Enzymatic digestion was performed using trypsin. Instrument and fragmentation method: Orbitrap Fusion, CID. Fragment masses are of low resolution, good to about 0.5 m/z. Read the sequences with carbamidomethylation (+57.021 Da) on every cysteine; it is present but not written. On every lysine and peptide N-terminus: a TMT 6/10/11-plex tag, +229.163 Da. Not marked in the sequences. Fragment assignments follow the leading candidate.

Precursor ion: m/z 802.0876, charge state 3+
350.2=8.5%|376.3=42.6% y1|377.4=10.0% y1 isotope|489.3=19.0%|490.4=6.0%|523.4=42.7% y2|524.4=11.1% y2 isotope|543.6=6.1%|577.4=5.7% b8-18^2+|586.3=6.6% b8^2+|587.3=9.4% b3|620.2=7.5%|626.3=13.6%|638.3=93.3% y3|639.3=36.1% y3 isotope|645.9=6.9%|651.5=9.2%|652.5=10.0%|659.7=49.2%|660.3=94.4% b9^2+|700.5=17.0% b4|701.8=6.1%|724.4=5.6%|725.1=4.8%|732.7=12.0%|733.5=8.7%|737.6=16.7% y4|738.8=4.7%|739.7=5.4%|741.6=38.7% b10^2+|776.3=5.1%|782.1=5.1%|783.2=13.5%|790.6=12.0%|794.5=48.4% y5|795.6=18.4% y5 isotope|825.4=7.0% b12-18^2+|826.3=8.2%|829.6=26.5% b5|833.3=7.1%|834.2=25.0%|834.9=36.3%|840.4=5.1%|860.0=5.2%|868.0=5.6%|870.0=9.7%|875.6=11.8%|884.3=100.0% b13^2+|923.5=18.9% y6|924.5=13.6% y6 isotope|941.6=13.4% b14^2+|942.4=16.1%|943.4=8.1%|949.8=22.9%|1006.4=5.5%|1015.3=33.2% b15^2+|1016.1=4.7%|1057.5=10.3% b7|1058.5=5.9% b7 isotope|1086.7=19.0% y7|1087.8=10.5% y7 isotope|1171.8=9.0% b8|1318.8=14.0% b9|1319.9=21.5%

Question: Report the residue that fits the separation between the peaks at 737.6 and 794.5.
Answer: The gap is 56.9, which matches glycine (G), residue mass 57.0.

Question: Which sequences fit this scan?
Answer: QTQIELDNFYEGVDFK (confidence 0.99)

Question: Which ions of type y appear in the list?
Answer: y1, y2, y3, y4, y5, y6 and y7.

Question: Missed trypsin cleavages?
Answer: Missed cleavages: none.

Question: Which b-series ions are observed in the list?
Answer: b3, b4, b5, b7, b8, b9, b10, b13, b14 and b15.

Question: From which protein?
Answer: Luminal-binding protein 4 (PAPYR_3039, A0ABQ8UTB7), residues 410 to 425.